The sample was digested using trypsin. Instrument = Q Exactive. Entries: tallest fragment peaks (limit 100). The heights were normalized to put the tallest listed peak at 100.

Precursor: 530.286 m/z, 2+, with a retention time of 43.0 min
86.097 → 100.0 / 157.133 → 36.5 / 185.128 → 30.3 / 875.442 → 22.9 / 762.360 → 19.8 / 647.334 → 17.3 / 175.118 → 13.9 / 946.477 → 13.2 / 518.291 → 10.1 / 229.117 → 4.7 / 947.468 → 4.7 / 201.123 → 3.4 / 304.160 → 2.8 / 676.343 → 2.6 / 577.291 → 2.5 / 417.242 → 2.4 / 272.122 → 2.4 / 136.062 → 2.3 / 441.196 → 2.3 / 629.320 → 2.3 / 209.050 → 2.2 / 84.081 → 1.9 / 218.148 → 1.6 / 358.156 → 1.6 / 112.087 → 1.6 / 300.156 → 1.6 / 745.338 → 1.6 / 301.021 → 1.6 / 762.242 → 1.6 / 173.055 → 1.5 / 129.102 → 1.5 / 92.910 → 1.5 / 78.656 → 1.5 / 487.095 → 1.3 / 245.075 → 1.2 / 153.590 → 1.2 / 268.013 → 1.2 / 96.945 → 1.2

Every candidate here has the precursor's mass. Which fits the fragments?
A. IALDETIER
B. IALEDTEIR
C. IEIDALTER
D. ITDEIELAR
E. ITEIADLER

A
b and y ions with a match: 9 for A, 7 for B, 4 for C, 2 for D and 4 for E.

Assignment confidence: 99%
Fragment matches:
175.118	y1
304.160	y2
417.242	y3
518.291	y4
647.334	y5
762.360	y6
875.442	y7
946.477	y8
185.128	b2
629.320	y5-18
745.338	y6-17
157.133	a2
201.123	int. LD-28
229.117	int. LD
245.075	int. DE
300.156	int. ALD
86.097	imm L/I
112.087	imm R-17